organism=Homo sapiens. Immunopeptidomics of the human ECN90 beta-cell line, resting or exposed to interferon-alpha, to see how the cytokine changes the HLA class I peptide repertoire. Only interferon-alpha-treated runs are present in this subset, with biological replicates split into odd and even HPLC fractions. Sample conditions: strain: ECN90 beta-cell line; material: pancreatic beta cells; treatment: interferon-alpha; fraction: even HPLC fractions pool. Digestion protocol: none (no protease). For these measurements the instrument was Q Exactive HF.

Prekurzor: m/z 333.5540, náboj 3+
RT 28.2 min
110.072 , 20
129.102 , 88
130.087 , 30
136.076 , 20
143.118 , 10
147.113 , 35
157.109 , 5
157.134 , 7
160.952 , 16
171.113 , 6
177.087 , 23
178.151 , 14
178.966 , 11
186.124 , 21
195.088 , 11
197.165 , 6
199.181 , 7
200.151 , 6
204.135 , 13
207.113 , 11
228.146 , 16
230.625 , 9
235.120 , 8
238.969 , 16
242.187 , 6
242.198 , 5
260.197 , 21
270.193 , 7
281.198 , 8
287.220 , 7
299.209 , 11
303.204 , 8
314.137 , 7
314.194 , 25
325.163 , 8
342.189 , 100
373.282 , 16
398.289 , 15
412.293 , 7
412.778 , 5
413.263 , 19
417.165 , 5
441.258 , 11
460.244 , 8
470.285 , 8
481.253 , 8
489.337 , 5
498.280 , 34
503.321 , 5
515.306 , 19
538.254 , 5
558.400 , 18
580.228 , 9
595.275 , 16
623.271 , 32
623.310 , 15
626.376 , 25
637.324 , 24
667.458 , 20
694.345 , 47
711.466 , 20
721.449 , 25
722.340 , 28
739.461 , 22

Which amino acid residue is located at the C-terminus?
That is lysine (K).

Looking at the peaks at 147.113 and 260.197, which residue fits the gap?
Gap: 113.084 | Match: leucine or isoleucine (L/I) | Residue mass: 113.084

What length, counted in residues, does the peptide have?
Number of residues: 9.

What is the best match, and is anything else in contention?
RANVGKLLK
P(correct): 0.99

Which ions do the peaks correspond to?
b3+ at 342.189 | y1-H2O+ at 129.102 | y1+ at 147.113 | b5+ at 498.280 | y1-NH3+ at 130.087 | b7-H2O+ at 721.449 | b6+ at 626.376 | a3+ at 314.194 | b7+ at 739.461 | y2+ at 260.197 | a7+ at 711.466 | y8-NH3++ at 413.263 | y5+ at 558.400 | y3+ at 373.282 | b2+ at 228.146 | b4+ at 441.258 | internal GKL at 299.209 | b3-NH3+ at 325.163 | b5-NH3+ at 481.253 | a5+ at 470.285 | internal GKLL at 412.293 | a2+ at 200.151 | y2-H2O+ at 242.187

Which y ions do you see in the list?
y1, y2, y3 and y5.

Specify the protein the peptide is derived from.
Eukaryotic translation initiation factor 3 subunit K (EIF3K, Q9UBQ5), residues 8 to 16.

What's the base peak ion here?
Peak m/z 342.189 -> b3+: the first 3 residues (RAN), charge 1+.

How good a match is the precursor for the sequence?
That is an error of +0.5 ppm, since the calculated m/z is 333.5538.